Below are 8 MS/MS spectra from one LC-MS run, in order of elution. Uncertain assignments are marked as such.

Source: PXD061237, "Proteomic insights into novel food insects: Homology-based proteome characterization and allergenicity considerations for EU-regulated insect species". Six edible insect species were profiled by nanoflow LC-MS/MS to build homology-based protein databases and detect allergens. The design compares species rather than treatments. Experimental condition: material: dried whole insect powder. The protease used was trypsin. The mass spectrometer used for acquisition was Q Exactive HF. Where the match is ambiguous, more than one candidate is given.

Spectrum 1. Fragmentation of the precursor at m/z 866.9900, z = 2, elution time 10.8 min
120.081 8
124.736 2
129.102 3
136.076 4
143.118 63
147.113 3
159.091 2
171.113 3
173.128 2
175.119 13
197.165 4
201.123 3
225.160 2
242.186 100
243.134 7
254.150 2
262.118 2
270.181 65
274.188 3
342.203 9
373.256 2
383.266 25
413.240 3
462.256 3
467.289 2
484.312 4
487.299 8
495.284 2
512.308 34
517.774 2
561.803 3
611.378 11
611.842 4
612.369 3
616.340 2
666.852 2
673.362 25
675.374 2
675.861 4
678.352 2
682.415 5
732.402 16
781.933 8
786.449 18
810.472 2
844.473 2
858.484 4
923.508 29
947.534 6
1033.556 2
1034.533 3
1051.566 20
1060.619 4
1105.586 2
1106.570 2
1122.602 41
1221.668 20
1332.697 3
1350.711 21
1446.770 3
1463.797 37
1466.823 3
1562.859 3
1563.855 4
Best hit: (+57.02)-LVLEVAQHLGENVVR, probability 85%; else other, probability 15%
Theoretical neutral mass: 1731.9632 Da | Bonds covered: 14 of 14 | Source protein: ATP synthase subunit beta (A0A1P9FG40)
Fragment ions: 143.118: a1, 171.113: b1, 175.119: y1, 242.186: a2, 243.134: int(LE), 270.181: b2, 274.188: y2, 342.203: int(VLE), 373.256: y3, 383.266: b3, 413.240: int(LEVA), 462.256: y8^2, 484.312: a4, 487.299: y4, 512.308: b4, 517.774: y9-NH3^2, 561.803: y10^2, 611.378: b5, 616.340: y5, 666.852: y12-H2O^2, 673.362: y6, 675.861: y12^2, 682.415: b6, 732.402: y13^2, 781.933: y14^2, 786.449: y7, 810.472: b7, 858.484: precursor-NH3^2, 923.508: y8, 947.534: b8, 1033.556: y9-H2O, 1034.533: y9-NH3, 1051.566: y9, 1060.619: b9, 1105.586: y10-NH3, 1122.602: y10, 1221.668: y11, 1332.697: y12-H2O, 1350.711: y12, 1446.770: y13-NH3, 1463.797: y13, 1562.859: y14, 1563.855: y14 isotope

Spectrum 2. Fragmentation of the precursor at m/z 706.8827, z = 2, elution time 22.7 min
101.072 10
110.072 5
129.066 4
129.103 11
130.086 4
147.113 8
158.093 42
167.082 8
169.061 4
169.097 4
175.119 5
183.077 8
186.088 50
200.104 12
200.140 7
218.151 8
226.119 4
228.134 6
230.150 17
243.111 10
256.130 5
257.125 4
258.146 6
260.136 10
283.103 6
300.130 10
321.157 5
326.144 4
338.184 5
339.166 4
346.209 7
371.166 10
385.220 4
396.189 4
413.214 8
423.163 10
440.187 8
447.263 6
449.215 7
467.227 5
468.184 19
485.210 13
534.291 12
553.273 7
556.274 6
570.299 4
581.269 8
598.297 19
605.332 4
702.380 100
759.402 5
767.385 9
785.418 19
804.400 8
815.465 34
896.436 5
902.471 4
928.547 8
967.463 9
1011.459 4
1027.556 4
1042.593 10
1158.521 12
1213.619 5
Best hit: (+57.02)-GAGQNIIPASTGAAK, probability 70%; else other, probability 30%
Fragment ions: 101.072: immonium Q, 129.066: int(AG), 129.103: y1-H2O, 130.086: y1-NH3, 147.113: y1, 158.093: a2, 169.097: int(PA), 186.088: b2, 200.104: int(GAA), 200.140: y2-H2O, 218.151: y2, 228.134: int(NI), 243.111: b3, 256.130: int(PAS), 257.125: int(AGQ), 300.130: int(GQN), 346.209: y4, 371.166: b4, 413.214: int(GQNI), 447.263: y5, 468.184: b5-NH3, 485.210: b5, 534.291: y6, 570.299: a6, 581.269: b6-NH3, 598.297: b6, 605.332: y7, 702.380: y8, 815.465: y9, 928.547: y10, 1042.593: y11

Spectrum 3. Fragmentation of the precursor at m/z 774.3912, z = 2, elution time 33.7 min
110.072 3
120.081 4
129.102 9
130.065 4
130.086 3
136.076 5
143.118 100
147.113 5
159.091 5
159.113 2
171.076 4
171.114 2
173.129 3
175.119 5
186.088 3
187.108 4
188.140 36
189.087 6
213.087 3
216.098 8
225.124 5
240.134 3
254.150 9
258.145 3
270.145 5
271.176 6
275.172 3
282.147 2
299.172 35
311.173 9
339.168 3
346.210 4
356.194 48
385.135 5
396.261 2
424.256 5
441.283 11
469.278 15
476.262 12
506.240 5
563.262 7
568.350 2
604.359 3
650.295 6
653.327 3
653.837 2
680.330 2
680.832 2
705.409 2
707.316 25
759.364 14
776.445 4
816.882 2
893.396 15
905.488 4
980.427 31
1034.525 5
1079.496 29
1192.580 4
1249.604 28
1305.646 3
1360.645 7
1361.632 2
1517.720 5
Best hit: (+57.02)-LQGIVSWGSGC(+57.02)AQK, probability 90%
Theoretical neutral mass: 1546.7562 Da | Bonds covered: 13 of 13 | Source protein: Serine protease 1 (PRSS1, P00760)
Fragment ions: 129.102: y1-H2O, 130.086: y1-NH3, 143.118: a1, 147.113: y1, 159.091: immonium W, 159.113: int(VS-CO), 171.114: b1, 186.088: int(QG), 187.108: int(VS), 258.145: y2-NH3, 271.176: a2, 275.172: y2, 282.147: b2-NH3, 299.172: b2, 339.168: b3-NH3, 346.210: y3, 356.194: b3, 441.283: a4, 469.278: b4, 506.240: y4, 563.262: y5, 568.350: b5, 650.295: y6, 680.330: y13-H2O^2, 680.832: y13-H2O^2 isotope, 707.316: y7, 893.396: y8, 980.427: y9, 1079.496: y10, 1192.580: y11, 1249.604: y12, 1360.645: y13-NH3

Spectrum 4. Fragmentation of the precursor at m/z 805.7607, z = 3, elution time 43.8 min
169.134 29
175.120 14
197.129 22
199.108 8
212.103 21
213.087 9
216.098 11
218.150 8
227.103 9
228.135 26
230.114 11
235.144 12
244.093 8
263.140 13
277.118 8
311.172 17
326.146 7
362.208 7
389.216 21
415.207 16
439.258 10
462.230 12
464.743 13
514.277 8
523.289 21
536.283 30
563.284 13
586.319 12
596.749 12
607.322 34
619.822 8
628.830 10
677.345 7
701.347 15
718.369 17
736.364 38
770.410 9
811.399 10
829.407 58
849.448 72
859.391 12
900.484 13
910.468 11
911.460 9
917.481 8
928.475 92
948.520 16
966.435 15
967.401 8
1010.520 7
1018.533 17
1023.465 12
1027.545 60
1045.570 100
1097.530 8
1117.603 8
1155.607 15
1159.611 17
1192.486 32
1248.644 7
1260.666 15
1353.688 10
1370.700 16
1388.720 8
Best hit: (+57.02)-KGTLEDQVVQTNPVLEAFGNAK, probability 65%; else other, probability 35%
Fragment ions: 169.134: int(PV-CO), 197.129: int(PV), 212.103: int(NP), 216.098: int(TN), 218.150: y2, 228.135: int(QV), 230.114: int(QT), 244.093: int(DQ), 311.172: int(NPV), 389.216: y4, 415.207: b7^2, 439.258: int(PVLE), 464.743: b8^2, 514.277: b9^2, 523.289: y10^2, 536.283: y5, 586.319: b5, 607.322: y6, 619.822: b11-H2O^2, 628.830: b11^2, 701.347: b6, 736.364: y7, 811.399: b7-H2O, 829.407: b7, 849.448: y8, 900.484: a8, 910.468: b8-H2O, 928.475: b8, 948.520: y9, 1010.520: b9-NH3, 1027.545: b9, 1045.570: y10, 1155.607: b10, 1159.611: y11, 1260.666: y12, 1370.700: b12, 1388.720: y13

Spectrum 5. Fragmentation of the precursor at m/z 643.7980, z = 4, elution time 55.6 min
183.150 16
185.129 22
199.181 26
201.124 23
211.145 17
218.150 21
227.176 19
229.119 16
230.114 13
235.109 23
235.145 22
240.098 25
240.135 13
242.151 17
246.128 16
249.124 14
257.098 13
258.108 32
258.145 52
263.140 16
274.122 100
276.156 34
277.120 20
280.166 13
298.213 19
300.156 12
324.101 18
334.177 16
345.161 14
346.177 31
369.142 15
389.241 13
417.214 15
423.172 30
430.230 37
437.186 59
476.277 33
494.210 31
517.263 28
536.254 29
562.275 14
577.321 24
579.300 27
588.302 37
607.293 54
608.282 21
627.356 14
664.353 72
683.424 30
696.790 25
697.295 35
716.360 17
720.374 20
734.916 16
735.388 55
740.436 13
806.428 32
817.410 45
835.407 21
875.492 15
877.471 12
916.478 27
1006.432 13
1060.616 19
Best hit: LC(+57.02)YVALDFEQEMATAAASTSLEK with an aluminium ion in place of three protons (+23.958 Da) (unlocalised), probability 90%
Fragment ions: 185.129: int(AL), 201.124: int(SL), 229.119: int(LD), 230.114: int(AAS), 235.145: int(YV-CO), 240.098: int(QE-H2O), 246.128: a2, 258.108: int(QE), 258.145: y2-H2O, 263.140: int(YV), 274.122: b2, 276.156: y2, 300.156: int(ALD), 324.101: int(C(+57.02)Y), 334.177: int(YVA), 389.241: y3, 423.172: int(C(+57.02)YV), 430.230: y9-H2O^2, 437.186: b3, 476.277: y4, 494.210: int(C(+57.02)YVA), 536.254: b4, 577.321: y5, 579.300: a5, 607.293: b5, 664.353: y6, 720.374: b6, 735.388: y7, 806.428: y8, 835.407: b7, 877.471: y9

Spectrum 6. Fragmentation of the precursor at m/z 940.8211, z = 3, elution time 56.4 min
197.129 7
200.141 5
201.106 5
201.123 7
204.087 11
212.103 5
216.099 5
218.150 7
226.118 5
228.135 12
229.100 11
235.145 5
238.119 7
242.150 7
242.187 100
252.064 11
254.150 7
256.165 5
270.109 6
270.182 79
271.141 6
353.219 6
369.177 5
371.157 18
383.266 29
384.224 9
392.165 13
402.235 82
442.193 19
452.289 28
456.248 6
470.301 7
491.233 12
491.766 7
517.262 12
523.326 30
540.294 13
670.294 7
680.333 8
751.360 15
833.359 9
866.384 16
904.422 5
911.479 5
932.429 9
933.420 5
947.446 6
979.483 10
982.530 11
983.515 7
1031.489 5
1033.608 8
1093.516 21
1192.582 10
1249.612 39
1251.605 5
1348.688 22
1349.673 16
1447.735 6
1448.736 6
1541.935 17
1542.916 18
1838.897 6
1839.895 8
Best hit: (+57.02)-VIISAPSADAPMYVVGVNLDAYDPSAK, probability 70%; else other, probability 30%
Fragment ions: 200.141: y2-H2O, 201.106: int(PM-CO), 201.123: y2-NH3, 218.150: y2, 228.135: int(NL), 229.100: int(PM), 242.187: a2, 256.165: int(VVG), 270.182: b2, 271.141: int(GVN), 371.157: int(PSAD), 383.266: b3, 384.224: y4-H2O, 392.165: int(PMY), 402.235: y4, 442.193: int(PSADA), 452.289: b4-H2O, 470.301: b4, 491.233: int(PMYV), 517.262: y5, 523.326: b5-H2O, 680.333: y6, 751.360: y7, 866.384: y8, 911.479: b9, 979.483: y9, 982.530: b10, 1093.516: y10, 1192.582: y11, 1249.612: y12, 1348.688: y13, 1447.735: y14, 1448.736: y14 isotope, 1838.897: y17, 1839.895: y17 isotope

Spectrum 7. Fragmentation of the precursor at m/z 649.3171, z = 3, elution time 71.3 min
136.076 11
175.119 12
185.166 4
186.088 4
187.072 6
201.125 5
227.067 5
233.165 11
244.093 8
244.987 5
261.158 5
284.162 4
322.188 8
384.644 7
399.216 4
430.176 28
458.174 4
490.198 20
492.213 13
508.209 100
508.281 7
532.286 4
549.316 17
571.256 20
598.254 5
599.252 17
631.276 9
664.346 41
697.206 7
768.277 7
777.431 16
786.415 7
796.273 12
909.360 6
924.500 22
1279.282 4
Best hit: DQEGQDVLLFIDNIFR with an aluminium ion in place of three protons (+23.958 Da); the site is not settled, probability 90%
Fragment ions: 175.119: y1, 227.067: b2-NH3, 244.093: b2, 322.188: y2, 532.286: y4-NH3, 549.316: y4, 664.346: y5, 697.206: b6, 768.277: a7, 777.431: y6, 796.273: b7, 909.360: b8, 924.500: y7

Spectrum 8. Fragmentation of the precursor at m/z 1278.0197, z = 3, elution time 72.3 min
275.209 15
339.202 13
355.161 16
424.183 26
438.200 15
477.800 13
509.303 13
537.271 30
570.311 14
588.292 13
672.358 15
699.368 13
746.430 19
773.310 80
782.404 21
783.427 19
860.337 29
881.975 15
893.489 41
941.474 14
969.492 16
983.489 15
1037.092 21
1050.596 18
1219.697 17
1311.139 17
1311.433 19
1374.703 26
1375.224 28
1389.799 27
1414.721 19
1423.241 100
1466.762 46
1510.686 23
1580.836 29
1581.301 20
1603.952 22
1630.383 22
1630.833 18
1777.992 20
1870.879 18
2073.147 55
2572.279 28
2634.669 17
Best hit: EGSVSIVGAVSPPGGDFSDPVTTATLGIVQVFWGLDKK selected as M+1, probability 90%
Theoretical neutral mass: 3829.9778 Da | Bonds covered: 11 of 37 | Source protein: H(+)-transporting two-sector ATPase (K9LYK0)
Fragment ions: 275.209: y2, 355.161: b4-H2O, 424.183: int(PPGGD), 672.358: b7, 746.430: y6, 782.404: b9-H2O, 893.489: y7, 1037.092: y19^2, 1219.697: y10, 1374.703: y26^2, 1389.799: y12, 1414.721: y27-NH3^2, 1423.241: y27^2, 1466.762: y28^2, 1603.952: y14, 2073.147: y19